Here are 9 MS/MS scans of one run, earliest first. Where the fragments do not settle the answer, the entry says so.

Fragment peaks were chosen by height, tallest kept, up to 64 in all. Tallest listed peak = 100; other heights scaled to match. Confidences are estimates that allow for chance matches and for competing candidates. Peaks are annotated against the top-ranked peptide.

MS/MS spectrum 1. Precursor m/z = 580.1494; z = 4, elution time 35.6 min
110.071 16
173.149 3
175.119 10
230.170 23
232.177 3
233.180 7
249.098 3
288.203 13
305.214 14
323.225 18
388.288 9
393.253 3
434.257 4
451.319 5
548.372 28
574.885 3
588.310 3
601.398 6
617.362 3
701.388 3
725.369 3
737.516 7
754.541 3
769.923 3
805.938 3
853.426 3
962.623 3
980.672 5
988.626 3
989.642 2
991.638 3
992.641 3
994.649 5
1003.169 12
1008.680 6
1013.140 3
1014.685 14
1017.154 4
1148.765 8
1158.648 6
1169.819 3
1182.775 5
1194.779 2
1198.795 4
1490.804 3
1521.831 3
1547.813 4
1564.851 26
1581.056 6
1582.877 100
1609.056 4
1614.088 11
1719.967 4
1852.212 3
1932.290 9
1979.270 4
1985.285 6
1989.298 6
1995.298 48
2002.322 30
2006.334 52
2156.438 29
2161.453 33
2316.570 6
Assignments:
ion	m/z
y2	548.372
tag ion	305.214
y5	1148.765
b1	737.516
y6	1581.056
y3	980.672
y1	451.319
y5++	574.885
b2	1169.819
Likeliest peptide: [TMTpro]-K[TMTpro]K[TMTpro]PAK[TMTpro]PK[TMTpro]
Estimated confidence: 0.85
Close rivals: none of these - 0.15
Mods: a TMTpro tag on the N-terminus, a TMTpro tag on K1, a TMTpro tag on K2, a TMTpro tag on K5 and a TMTpro tag on K7

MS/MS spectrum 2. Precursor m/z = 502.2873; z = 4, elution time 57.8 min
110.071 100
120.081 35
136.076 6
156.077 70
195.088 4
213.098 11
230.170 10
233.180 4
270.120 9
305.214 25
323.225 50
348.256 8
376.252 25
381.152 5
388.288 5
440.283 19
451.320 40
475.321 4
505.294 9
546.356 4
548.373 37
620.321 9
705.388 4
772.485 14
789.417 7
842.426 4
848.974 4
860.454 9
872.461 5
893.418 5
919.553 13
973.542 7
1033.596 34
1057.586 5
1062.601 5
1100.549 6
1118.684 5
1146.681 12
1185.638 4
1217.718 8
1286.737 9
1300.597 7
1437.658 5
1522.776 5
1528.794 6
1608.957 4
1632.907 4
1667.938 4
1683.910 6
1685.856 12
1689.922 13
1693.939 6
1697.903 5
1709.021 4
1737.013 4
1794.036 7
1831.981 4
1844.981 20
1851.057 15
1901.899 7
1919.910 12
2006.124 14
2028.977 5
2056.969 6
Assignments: -
Likeliest peptide: no peptide assigned

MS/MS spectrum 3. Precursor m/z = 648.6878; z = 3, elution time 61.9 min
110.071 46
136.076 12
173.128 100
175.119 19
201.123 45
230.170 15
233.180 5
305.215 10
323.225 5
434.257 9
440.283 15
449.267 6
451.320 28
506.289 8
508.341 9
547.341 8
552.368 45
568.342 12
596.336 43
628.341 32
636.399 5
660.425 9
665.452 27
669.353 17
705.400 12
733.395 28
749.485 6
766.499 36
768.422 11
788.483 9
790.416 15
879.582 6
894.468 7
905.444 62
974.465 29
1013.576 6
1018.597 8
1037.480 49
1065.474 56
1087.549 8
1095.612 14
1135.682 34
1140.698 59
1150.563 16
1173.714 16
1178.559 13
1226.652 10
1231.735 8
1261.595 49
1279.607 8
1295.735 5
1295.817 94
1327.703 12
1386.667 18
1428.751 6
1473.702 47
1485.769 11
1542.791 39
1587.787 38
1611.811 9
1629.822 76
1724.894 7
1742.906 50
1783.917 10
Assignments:
ion	m/z
b6	905.444
b7	1065.474
a7	1037.480
b9-H2O	1261.595
Imm-H	110.071
y2	552.368
b3	596.336
y4	766.499
b4	733.395
y1	451.320
y3	665.452
a8	1150.563
b5	790.416
b8	1178.559
a3	568.342
a4	705.400
tag ion	305.215
b9	1279.607
b2	449.267
y5	879.582
Likeliest peptide: [TMTpro]-SGFHGDC[Carbamidomethyl]LTLTK[TMTpro]
Estimated confidence: 0.99
Mods: a TMTpro tag on the N-terminus, carbamidomethylation on C7 and a TMTpro tag on K12

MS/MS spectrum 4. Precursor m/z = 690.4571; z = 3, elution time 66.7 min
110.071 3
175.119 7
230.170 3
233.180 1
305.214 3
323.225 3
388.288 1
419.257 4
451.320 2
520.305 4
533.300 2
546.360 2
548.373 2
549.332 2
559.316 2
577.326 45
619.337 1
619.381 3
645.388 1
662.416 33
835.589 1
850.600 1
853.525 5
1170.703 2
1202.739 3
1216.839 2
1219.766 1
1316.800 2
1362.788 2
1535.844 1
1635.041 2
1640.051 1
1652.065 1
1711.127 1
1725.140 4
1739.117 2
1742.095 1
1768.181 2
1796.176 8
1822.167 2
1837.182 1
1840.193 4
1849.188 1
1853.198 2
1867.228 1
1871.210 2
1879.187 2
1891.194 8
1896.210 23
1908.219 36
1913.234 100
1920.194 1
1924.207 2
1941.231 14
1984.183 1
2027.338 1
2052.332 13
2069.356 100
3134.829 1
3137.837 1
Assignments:
ion	m/z
precursor	2069.356
b12	1796.176
y1	175.119
y9	853.525
b11	1725.140
y12-NH3	1202.739
tag ion	305.214
a12	1768.181
b5	1216.839
y13-NH3	1635.041
y12	1219.766
b2	850.600
y13	1652.065
Likeliest peptide: [TMTpro]-LK[TMTpro]PLRPVALAGAVR
Estimated confidence: 0.85
Close rivals: none of these - 0.15
Mods: a TMTpro tag on the N-terminus and a TMTpro tag on K2

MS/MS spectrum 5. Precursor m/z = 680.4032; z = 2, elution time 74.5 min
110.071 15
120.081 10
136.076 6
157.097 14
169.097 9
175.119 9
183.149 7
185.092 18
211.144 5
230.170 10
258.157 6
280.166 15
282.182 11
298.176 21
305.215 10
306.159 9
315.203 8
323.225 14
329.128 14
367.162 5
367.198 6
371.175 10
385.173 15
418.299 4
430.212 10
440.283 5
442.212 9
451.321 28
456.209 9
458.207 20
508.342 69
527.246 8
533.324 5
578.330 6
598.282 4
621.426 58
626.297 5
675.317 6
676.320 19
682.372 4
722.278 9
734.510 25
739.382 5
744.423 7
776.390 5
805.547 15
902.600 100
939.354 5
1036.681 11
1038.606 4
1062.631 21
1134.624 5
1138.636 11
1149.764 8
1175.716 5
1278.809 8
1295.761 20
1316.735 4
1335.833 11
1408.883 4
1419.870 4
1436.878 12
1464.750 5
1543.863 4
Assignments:
ion	m/z
y6	902.600
y2	508.342
y3	621.426
y1	451.321
y4	734.510
b3	298.176
y7	1062.631
b4	458.207
b2	185.092
y5	805.547
b3-H2O	280.166
a2	157.097
int. C[Carbamidomethyl]PA	329.128
int. PAL	282.182
tag ion	305.215
int. PIC[Carbamidomethyl]	371.175
a4	430.212
int. PA	169.097
int. IC[Carbamidomethyl]PA	442.212
int. PI-CO	183.149
y8	1175.716
int. PI	211.144
b6	626.297
b7	739.382
Likeliest peptide: SPIC[Carbamidomethyl]PALLGK[TMTpro]
Estimated confidence: 0.99
Mods: carbamidomethylation on C4 and a TMTpro tag on K10

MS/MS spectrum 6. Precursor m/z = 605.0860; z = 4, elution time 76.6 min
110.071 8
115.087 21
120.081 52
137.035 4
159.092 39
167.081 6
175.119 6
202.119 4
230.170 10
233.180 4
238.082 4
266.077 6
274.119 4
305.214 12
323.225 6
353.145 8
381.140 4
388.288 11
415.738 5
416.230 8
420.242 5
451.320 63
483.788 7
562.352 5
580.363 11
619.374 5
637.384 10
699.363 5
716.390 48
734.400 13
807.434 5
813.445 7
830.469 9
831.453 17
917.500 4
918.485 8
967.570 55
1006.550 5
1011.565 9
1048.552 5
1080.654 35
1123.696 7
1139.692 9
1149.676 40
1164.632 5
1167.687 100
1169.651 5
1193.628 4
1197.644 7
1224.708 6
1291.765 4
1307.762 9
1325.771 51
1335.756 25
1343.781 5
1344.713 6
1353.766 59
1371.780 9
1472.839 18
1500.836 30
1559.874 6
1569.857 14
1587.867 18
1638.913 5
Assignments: -
Likeliest peptide: no reliable match

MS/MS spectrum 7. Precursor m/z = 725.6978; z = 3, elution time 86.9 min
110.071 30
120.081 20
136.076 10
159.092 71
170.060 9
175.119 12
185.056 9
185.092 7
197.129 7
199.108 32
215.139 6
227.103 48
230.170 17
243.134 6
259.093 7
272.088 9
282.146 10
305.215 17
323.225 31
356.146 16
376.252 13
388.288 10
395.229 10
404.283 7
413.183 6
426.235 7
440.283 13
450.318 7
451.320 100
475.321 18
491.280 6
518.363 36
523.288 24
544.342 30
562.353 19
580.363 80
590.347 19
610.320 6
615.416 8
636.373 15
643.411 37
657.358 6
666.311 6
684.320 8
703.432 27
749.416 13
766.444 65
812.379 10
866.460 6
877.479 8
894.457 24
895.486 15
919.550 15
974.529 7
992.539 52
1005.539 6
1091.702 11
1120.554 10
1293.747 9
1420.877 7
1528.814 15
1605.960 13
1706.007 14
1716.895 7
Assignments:
ion	m/z
y1	451.320
y2	580.363
Imm-W	159.092
y3	766.444
y5	992.539
int. PPSLQ	523.288
y2-H2O	562.353
tag ion	305.215
int. EEP	356.146
y4	895.486
int. PPSLQI	636.373
y3-NH3	749.416
b8	812.379
int. PPSL	395.229
int. SPP	282.146
b2-H2O	185.056
b3-H2O	272.088
b7	684.320
y4-H2O	877.479
y5-H2O	974.529
int. PSLQ	426.235
b7-H2O	666.311
int. PEW	413.183
Likeliest peptide: DSSPPSLQIEEPEWEK[TMTpro]
Estimated confidence: 0.90
Mods: a TMTpro tag on K16

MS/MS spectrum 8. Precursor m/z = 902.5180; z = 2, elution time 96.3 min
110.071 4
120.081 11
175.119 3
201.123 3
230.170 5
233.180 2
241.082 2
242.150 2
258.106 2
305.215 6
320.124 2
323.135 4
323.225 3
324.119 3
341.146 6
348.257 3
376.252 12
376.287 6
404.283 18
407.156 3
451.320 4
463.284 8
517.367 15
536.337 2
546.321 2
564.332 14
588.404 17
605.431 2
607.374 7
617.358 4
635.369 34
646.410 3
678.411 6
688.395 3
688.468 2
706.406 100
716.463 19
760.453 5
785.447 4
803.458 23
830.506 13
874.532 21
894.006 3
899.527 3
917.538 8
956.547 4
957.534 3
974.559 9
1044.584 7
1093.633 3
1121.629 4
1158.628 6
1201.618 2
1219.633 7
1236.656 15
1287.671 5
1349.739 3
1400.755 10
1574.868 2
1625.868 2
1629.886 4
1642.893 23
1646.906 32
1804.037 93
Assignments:
ion	m/z
precursor	1804.037
b1	404.283
b2	517.367
Imm-F	120.081
y12	1400.755
y9	1044.584
tag ion	305.215
a1	376.287
y10	1158.628
y11	1287.671
b4	760.453
y1	175.119
b3	646.410
precursor-NH3++	894.006
Likeliest peptide: [TMTpro]-VIENPFLNGEVIR
Estimated confidence: 0.80
Close rivals: none of these - 0.20

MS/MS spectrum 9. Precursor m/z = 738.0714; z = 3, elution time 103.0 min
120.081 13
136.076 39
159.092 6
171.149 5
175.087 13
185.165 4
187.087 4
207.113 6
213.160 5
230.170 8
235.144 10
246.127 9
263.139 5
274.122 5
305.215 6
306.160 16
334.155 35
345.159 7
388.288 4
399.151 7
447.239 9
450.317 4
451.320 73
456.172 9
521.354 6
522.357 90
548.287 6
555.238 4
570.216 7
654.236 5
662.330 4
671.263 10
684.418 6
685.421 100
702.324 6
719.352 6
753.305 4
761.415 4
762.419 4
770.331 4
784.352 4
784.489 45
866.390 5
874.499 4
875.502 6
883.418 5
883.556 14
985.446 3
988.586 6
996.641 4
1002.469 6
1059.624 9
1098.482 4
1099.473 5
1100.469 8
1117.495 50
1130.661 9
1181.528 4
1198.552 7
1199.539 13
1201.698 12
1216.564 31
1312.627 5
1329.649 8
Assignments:
ion	m/z
y3	685.421
y2	522.357
y1	451.320
b10	1117.495
y4	784.489
Imm-Y	136.076
b2	334.155
b11	1216.564
a2	306.160
y5	883.556
Imm-F	120.081
b11-NH3	1199.539
int. VY-CO	235.144
b3	447.239
b12	1329.649
b10-NH3	1100.469
int. PDAD	399.151
b11-H2O	1198.552
b9	1002.469
b6	719.352
b4	548.287
Imm-W	159.092
tag ion	305.215
b6-NH3	702.324
int. VL	213.160
int. VY	263.139
b12-NH3	1312.627
b5	662.330
y6	996.641
int. VL-CO	185.165
b9-NH3	985.446
Likeliest peptide: FWITNGPDADVLVVYAK[TMTpro]
Estimated confidence: 0.98
Mods: a TMTpro tag on K17

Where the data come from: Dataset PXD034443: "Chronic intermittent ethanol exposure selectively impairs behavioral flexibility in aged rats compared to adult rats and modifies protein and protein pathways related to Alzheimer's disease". The sample comes from Rattus norvegicus. Sample conditions: material: hippocampus; time: young adult (8 weeks old at start); tmt mix: ethanol gavage and water gavage rats; fraction: 7. The proteins underwent trypsin digestion. Which instrument? Q Exactive HF.